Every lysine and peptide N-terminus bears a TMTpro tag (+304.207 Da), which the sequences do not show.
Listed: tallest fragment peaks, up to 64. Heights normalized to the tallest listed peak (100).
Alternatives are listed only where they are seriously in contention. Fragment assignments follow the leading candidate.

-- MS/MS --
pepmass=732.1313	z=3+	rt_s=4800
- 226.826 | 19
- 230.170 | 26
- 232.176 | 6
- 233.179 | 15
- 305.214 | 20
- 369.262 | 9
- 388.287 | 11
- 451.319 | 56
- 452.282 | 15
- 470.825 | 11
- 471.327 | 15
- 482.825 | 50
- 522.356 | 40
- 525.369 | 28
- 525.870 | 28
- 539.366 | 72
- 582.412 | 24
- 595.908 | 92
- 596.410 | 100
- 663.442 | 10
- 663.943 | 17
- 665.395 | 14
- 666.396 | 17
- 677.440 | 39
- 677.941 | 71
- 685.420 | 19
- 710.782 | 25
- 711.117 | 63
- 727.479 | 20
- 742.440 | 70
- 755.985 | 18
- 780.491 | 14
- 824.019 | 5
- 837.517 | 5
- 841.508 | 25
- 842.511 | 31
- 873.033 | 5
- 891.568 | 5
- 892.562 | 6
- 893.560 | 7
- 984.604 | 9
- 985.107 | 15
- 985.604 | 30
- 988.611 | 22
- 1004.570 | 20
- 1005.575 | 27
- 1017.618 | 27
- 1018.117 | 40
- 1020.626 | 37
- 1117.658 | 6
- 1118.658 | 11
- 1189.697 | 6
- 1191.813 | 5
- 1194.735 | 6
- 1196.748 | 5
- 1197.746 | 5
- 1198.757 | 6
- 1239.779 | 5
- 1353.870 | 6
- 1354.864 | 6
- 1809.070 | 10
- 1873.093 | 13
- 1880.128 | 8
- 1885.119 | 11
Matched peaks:
596.410: b5^2+i
595.908: b5^2
539.366: b4^2
742.440: y4
451.319: y1
482.825: b3^2
522.356: y2
677.440: b6^2
841.508: y5
305.214: intact tag
1004.570: y6
685.420: y3
369.262: b1^2
1117.658: y7
1354.864: b6+i
1353.870: b6
Candidates:
1. KLNLLYVGYAK	high
Modified residues: only the fixed ones | Chemical formula: C86[13C]21H175N17[15N]6O24 | Explained intensity: 43% | Cleavages seen: 9 of 10 | Neutral mass: 2193.372 Da | Order not shown by the fragments: L2-N3

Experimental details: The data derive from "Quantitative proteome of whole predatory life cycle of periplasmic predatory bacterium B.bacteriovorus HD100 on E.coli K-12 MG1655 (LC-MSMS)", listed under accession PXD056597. The sample derives from Bdellovibrio bacteriovorus HD100. The proteins were cleaved with trypsin. The instrument was Orbitrap Fusion Lumos.